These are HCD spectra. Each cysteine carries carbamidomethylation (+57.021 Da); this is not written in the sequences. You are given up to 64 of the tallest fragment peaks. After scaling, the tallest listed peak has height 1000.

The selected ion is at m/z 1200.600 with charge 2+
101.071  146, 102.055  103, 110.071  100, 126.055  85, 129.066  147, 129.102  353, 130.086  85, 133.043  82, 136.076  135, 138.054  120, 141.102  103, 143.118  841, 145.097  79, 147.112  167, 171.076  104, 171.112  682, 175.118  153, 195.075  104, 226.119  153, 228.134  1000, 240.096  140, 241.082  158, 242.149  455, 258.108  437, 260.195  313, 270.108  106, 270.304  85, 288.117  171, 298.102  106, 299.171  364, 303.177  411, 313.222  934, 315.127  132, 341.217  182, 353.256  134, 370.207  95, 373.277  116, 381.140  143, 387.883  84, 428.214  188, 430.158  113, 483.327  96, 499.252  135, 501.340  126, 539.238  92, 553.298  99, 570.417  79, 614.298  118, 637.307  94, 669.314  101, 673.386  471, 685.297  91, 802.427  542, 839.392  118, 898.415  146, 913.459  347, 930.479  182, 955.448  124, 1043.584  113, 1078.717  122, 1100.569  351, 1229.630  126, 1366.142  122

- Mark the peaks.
  147.112 = y1 | 260.195 = y2 | 373.277 = y3 | 501.340 = y4 | 673.386 = y6 | 802.427 = y7 | 930.479 = y8 | 1229.630 = y11 | 171.112 = b2 | 228.134 = b3 | 341.217 = b4 | 129.102 = y1-H2O | 130.086 = y1-NH3 | 483.327 = y4-H2O | 913.459 = y8-NH3 | 143.118 = a2 | 313.222 = a4 | 242.149 = internal AGI | 270.108 = internal EGT-H2O | 288.117 = internal EGT | 299.171 = internal GIQ | 315.127 = internal QEG | 370.207 = internal AGIQ | 428.214 = internal GIQE | 430.158 = internal QEGD | 101.071 = immonium Q | 102.055 = immonium E

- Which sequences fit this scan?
  1) VAGIQEGTSAEQEGLQEGDQILK, firm, 99%

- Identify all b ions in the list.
  b2, b3 and b4.